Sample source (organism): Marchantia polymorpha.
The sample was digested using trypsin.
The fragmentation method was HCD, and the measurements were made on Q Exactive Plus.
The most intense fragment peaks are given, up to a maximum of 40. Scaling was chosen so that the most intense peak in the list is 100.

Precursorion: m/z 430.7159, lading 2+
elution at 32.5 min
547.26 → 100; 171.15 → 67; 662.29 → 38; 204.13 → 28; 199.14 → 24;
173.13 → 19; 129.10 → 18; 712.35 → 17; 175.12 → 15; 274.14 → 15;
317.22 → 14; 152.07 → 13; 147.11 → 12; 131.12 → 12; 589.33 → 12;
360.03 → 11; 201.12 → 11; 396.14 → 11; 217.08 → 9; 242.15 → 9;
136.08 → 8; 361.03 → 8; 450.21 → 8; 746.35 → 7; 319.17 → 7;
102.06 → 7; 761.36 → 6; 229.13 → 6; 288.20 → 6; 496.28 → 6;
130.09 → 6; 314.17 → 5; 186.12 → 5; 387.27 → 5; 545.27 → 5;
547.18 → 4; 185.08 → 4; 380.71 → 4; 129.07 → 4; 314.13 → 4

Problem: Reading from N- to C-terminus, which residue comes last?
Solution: Arginine, i.e. R.

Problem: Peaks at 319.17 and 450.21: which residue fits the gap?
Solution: It works out to 131.04, which fits methionine (M) (residue mass 131.04).

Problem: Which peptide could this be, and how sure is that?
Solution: VVDPMSGR (very likely, 90%)

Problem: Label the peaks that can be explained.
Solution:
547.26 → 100 y(5); 171.15 → 67 a(2); 662.29 → 38 y(6); 204.13 → 28 n/a; 199.14 → 24 b(2);
173.13 → 19 n/a; 129.10 → 18 n/a; 712.35 → 17 n/a; 175.12 → 15 y(1); 274.14 → 15 y(5)^2;
317.22 → 14 n/a; 152.07 → 13 n/a; 147.11 → 12 n/a; 131.12 → 12 n/a; 589.33 → 12 n/a;
360.03 → 11 n/a; 201.12 → 11 n/a; 396.14 → 11 n/a; 217.08 → 9 n/a; 242.15 → 9 n/a;
136.08 → 8 n/a; 361.03 → 8 n/a; 450.21 → 8 y(4); 746.35 → 7 n/a; 319.17 → 7 y(3);
102.06 → 7 n/a; 761.36 → 6 y(7); 229.13 → 6 n/a; 288.20 → 6 n/a; 496.28 → 6 n/a;
130.09 → 6 n/a; 314.17 → 5 b(3); 186.12 → 5 n/a; 387.27 → 5 n/a; 545.27 → 5 n/a;
547.18 → 4 n/a; 185.08 → 4 n/a; 380.71 → 4 n/a; 129.07 → 4 n/a; 314.13 → 4 n/a

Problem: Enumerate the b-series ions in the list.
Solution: b2 and b3.

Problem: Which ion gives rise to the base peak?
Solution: mz=547.26; ion=y(5); description=the last 5 residues (PMSGR), charge 1+

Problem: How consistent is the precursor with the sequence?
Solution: theoretical_mz=430.7184; error=-5.7 ppm.